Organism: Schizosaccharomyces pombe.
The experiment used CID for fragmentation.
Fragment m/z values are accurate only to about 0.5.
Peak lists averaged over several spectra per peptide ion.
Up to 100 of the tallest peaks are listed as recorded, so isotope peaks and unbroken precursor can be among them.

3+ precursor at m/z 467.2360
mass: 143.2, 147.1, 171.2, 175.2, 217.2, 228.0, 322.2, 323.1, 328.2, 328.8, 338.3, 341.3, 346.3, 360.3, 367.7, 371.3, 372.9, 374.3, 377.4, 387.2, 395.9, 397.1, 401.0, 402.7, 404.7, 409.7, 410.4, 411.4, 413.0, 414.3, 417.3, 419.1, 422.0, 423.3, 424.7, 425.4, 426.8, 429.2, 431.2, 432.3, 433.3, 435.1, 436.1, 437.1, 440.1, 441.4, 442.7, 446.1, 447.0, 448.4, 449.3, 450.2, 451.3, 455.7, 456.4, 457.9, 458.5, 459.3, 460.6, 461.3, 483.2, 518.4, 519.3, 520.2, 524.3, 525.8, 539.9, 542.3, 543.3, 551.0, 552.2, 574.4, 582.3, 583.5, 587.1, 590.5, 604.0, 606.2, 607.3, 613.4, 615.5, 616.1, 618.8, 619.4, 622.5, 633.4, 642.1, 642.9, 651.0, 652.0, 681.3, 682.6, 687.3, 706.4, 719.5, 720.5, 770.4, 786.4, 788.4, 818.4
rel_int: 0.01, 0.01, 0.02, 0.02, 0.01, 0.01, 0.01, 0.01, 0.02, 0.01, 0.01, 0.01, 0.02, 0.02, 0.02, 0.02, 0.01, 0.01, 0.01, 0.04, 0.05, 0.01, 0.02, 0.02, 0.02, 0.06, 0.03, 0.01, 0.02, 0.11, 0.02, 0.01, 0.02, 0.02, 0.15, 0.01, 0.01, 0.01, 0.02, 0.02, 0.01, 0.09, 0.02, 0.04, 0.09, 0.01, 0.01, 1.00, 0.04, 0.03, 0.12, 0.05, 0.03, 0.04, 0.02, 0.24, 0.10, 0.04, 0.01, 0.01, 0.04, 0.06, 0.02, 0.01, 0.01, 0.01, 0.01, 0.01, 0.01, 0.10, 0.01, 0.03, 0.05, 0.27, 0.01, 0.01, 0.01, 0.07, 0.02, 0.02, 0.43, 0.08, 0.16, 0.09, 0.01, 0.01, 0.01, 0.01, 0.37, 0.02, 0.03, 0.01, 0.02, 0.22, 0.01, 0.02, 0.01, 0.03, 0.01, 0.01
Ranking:
  VAERPQHM[Oxidation]IM[Oxidation]R (99%)
Calculated monoisotopic mass: 1398.6860 Da | Bond coverage: 7 of 10 | Protein: Ribonucleoside-diphosphate reductase large chain (cdc22, P36602) | Protein's organism: Schizosaccharomyces pombe | Residues the ladder does not order: R4-Q6, I9-M10
Explained peaks:
  171.2 b2+
  409.7 b7++
  435.1 y3+
  436.1 y3+ isotope
  483.2 b8++
  551.0 y8++
  582.3 y4+
  613.4 b10++
  615.5 y9++
  651.0 y10++
  681.3 b6+